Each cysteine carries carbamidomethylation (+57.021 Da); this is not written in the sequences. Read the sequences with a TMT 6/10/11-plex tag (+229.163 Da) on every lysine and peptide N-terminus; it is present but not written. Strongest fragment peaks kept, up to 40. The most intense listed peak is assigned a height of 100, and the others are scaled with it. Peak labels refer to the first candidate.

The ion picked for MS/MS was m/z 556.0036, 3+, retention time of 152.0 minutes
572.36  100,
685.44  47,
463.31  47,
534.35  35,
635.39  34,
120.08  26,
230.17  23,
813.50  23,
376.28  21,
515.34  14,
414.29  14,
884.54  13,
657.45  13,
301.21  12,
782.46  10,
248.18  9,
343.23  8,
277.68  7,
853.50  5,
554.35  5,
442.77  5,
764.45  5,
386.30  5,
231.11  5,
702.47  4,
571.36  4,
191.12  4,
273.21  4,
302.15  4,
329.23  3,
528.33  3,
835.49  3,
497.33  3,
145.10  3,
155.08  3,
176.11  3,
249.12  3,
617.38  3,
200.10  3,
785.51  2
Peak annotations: 376.28 [y1], 463.31 [y2], 534.35 [y3], 635.39 [y4], 782.46 [y5], 853.50 [y6], 301.21 [b1], 414.29 [b2], 515.34 [b3], 572.36 [b4], 685.44 [b5], 813.50 [b6], 884.54 [b7], 617.38 [y4-H2O], 764.45 [y5-H2O], 835.49 [y6-H2O], 497.33 [b3-H2O], 554.35 [b4-H2O], 273.21 [a1], 386.30 [a2], 657.45 [a5], 785.51 [a6], 200.10 [internal-QA], 231.11 [internal-FT-H2O], 249.12 [internal-FT], 120.08 [immonium F], 230.17 [tag ion]
Putative peptide: AITGIQAFTASK
Posterior probability: 0.99
PTMs: only the fixed ones; Chemical formula: C70[13C]8H130N16[15N]2O21; Theoretical neutral mass: 1664.9867 Da; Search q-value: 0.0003; Taxon: Homo sapiens; Measured neutral mass: 1664.989 Da; Order not fixed by the main ion series: none

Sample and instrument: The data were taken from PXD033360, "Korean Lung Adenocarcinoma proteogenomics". In terms of species, the sample is from Homo sapiens. Conditions of this sample: material: lung tissue; clinical group: never-smoker lung adenocarcinoma without EGFR or ALK alteration; extract: tryptic peptides, high-pH reversed-phase fraction, global proteome; fraction: 23. Digestion enzyme: trypsin. The mass spectrometer used was Q Exactive, with HCD as the fragmentation method.